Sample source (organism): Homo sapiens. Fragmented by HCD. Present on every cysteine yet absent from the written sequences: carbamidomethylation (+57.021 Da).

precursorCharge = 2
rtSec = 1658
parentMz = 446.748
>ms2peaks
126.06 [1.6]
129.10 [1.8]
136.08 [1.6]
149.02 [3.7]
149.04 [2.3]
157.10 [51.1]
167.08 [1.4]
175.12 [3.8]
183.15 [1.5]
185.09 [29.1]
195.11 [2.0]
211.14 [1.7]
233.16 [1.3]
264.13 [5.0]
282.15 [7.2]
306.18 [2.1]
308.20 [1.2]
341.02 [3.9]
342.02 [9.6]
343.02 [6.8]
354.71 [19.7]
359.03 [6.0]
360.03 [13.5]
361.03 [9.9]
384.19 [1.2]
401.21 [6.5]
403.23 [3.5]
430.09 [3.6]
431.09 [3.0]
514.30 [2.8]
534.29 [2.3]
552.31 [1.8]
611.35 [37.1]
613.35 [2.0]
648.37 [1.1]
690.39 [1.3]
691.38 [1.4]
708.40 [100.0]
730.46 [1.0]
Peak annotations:
175.12 → y1
401.21 → y3
514.30 → y4
611.35 → y5
306.18 → y5++
708.40 → y6
354.71 → y6++
403.23 → y7++
185.09 → b2
282.15 → b3
384.19 → y3-NH3
690.39 → y6-H2O
691.38 → y6-NH3
167.08 → b2-H2O
264.13 → b3-H2O
157.10 → a2
183.15 → int. PL-CO
195.11 → int. PP
211.14 → int. PL
308.20 → int. PPL
534.29 → int. PPLPE
Matches: {"SPPPLPER": "confident, 99%"}
Modified residues: none
Formula: C40H65N11O12
Calculated mass: 891.4814 Da
Share of listed intensity explained: 79%
Taxon: Homo sapiens
Measured neutral mass: 891.481 Da